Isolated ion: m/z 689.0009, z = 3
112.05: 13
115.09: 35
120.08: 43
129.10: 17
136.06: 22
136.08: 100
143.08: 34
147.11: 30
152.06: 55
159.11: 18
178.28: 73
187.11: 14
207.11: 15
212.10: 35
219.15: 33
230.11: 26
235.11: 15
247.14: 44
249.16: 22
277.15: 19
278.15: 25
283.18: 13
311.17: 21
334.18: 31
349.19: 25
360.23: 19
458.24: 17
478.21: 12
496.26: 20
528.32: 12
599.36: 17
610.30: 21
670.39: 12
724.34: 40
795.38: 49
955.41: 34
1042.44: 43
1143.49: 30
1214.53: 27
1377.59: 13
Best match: AASVFVLYATSC(cam)ANNFAMK
How sure: 99%
Close rivals: none
PTMs: carbamidomethylation on C12; Elemental formula: C92H141N23O27S2; Calculated monoisotopic mass: 2063.9809 Da; Backbone bonds with an ion: 14 of 18; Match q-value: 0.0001; From protein: DNA polymerase epsilon subunit 3 (Pole3, Q9JKP7); Residues: 40-58; Species: Mus musculus; Measured neutral mass: 2063.981 Da
Explained peaks: {"147.11": "y1+ +K", "278.15": "y2+ +M", "349.19": "y3+ +A", "496.26": "y4+ +F", "610.30": "y5+ +N", "724.34": "y6+ +N", "795.38": "y7+ +A", "955.41": "y8+ +C(cam)", "478.21": "y8++", "1042.44": "y9+ +S", "1143.49": "y10+ +T", "1214.53": "y11+ +A", "1377.59": "y12+ +Y", "143.08": "b2+ +AA", "230.11": "b3+ +S", "129.10": "y1-H2O+", "212.10": "b3-H2O+", "311.17": "b4-H2O+", "458.24": "b5-H2O+", "670.39": "b7-H2O+", "115.09": "a2+", "159.11": "internal-SV-CO", "187.11": "internal-SV", "207.11": "internal-YA-CO", "219.15": "internal-VF-CO", "235.11": "internal-YA", "247.14": "internal-VF", "249.16": "internal-LY-CO", "277.15": "internal-LY", "334.18": "internal-SVF", "360.23": "internal-FVL", "120.08": "F immonium", "136.08": "Y immonium"}

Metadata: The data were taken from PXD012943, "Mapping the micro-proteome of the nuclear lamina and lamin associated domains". In terms of species, the sample is from Mus musculus. The protein sample was treated with trypsin for digestion. Fragmentation by HCD; spectra measured on LTQ Orbitrap.